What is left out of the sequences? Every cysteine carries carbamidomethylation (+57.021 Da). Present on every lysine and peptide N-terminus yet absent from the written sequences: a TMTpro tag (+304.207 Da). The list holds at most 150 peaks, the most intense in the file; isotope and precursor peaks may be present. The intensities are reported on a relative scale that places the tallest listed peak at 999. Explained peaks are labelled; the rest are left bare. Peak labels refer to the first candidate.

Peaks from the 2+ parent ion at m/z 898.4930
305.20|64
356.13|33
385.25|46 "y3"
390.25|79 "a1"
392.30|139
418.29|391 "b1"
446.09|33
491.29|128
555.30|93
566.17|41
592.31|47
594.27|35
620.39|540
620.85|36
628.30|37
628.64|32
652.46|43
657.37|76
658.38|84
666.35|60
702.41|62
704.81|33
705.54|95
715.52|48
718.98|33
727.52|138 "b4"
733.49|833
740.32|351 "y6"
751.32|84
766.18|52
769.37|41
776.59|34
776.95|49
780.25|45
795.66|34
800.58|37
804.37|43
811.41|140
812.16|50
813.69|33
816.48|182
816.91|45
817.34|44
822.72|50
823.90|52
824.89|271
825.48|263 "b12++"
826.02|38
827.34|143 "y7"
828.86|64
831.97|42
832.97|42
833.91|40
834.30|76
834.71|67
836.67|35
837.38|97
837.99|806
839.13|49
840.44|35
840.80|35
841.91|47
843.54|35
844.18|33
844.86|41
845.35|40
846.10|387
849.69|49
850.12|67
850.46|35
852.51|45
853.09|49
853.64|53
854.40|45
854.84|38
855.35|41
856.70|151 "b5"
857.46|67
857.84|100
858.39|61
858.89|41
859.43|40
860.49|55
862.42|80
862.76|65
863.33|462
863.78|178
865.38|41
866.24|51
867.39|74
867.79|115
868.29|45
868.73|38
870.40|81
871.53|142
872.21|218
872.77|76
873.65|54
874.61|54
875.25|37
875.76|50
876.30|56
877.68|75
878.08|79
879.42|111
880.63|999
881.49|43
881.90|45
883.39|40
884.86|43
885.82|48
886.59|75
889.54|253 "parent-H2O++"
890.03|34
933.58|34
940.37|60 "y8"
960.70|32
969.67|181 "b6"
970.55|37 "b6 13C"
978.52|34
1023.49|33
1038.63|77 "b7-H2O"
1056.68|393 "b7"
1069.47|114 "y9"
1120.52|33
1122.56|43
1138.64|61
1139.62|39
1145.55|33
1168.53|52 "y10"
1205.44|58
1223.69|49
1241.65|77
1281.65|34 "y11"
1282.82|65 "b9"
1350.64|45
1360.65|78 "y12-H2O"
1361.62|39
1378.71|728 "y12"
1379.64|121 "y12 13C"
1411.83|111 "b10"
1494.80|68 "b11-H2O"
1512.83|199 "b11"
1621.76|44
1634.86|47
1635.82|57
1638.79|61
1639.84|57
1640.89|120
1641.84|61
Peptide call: LPLVELSPEETHQ
P(correct): 99%
Other possibilities: none
Modifications: only the fixed ones
Precursor error: +1.5 ppm
Backbone bonds with an ion: 11 of 12
Species: Streptomyces formicae
Neutral mass: 1794.971 Da
Peptide ends: one end was not made by the enzyme
Order taken from the database: P8-E9

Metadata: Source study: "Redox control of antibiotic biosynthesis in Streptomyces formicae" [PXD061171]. Sample species: Streptomyces formicae. Recorded for this sample: material: whole-cell biomass; medium: SFM agar; time: 5 days growth. Digested with trypsin. These are CID spectra acquired on Orbitrap Eclipse. Expect fragment mass errors of up to 0.5 m/z.